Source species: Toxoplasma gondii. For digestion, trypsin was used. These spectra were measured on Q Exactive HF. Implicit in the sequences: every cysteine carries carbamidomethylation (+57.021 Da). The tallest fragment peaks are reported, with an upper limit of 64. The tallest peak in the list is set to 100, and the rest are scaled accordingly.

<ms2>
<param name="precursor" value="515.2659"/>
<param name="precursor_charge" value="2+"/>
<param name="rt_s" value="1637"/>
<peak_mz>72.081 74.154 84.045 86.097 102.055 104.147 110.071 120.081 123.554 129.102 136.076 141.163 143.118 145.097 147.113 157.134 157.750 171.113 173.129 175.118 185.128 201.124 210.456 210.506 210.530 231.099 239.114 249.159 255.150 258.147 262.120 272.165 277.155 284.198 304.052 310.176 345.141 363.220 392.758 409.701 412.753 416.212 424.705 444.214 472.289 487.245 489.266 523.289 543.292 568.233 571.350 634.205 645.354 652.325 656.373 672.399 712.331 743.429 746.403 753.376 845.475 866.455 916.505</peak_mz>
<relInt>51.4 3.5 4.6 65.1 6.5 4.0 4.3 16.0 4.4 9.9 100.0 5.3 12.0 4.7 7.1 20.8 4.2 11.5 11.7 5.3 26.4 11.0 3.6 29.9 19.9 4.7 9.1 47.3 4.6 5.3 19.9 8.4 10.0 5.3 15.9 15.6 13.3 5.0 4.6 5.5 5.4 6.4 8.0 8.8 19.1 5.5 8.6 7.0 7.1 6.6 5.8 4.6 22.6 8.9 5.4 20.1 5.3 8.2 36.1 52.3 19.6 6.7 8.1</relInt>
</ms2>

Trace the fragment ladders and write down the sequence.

For precursor m/z 515.2659 and charge 2+: neutral mass 1028.517 Da.

y series, read from the C-terminus, starting from water plus a proton (19.018):
y1 147.113: +128.095 = K
y2 310.176: +163.063 = Y
y4 523.289: +213.113 = maybe G + R, or N + V; order not shown
y5 652.325: +129.036 = E
y6 753.376: +101.051 = T
y7 866.455: +113.079 = L/I
Mass difference, last y ion to MH+: 163.07 = Y

From these steps alone: YLTE{213.113}YK. I and L are not distinguished.

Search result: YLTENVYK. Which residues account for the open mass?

Gap 213.113 -> NV (213.111)
Its calculated mass is 1028.518 Da, and the precursor gives 1028.517.

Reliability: 99%
Ions assigned:
147.113  y1
310.176  y2
523.289  y4
652.325  y5
753.376  y6
866.455  y7
277.155  b2
129.102  y1-H2O
249.159  a2
231.099  int(TE)
345.141  int(TEN)
72.081  imm V
84.045  imm E-H2O
86.097  imm L/I
102.055  imm E
136.076  imm Y